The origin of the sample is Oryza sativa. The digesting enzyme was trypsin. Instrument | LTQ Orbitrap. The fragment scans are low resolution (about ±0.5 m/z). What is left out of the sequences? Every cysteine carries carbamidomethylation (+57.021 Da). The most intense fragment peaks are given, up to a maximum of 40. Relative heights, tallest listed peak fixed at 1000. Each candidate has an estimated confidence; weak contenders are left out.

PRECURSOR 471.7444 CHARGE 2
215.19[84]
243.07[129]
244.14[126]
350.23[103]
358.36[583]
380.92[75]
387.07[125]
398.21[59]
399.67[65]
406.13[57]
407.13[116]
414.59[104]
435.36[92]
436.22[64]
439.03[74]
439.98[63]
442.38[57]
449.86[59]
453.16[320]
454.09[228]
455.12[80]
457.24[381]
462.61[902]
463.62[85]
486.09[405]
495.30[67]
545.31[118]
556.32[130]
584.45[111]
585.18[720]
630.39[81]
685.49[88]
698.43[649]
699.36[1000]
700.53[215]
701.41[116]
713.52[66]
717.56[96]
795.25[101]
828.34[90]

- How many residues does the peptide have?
  Length: 8 residues.

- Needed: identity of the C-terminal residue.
  Lysine, i.e. K.

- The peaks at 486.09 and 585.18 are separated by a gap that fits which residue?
  The spacing comes out at 99.09. That corresponds to valine (V), residue mass 99.07.

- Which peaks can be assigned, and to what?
  358.36 = y3+; 387.07 = b3+; 398.21 = y7-H2O++; 407.13 = y7++; 457.24 = y4+; 462.61 = precursor-H2O++; 486.09 = b4+; 556.32 = y5+; 585.18 = b5+; 685.49 = y6+; 699.36 = b6+; 700.53 = b6+ M+1

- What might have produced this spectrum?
  (ac)-SQEVVNPK 0.99